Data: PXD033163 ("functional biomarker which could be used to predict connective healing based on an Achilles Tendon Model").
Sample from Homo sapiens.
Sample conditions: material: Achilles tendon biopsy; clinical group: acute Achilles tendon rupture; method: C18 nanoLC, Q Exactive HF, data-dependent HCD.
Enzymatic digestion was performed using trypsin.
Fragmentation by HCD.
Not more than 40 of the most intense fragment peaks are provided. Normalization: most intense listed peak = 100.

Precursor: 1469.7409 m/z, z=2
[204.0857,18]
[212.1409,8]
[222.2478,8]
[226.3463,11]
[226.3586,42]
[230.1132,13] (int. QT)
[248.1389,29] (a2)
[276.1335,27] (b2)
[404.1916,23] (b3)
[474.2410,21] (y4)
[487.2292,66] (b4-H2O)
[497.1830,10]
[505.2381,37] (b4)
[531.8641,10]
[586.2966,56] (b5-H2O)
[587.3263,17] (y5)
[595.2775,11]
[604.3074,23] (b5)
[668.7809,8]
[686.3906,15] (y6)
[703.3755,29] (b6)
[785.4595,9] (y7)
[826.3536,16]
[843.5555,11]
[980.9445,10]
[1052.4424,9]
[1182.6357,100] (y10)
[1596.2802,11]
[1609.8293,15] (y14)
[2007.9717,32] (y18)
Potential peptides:
1) [Carbamidomethyl]-AFQTVVLDPEGDAQIDPNWVVLNQGR [40%]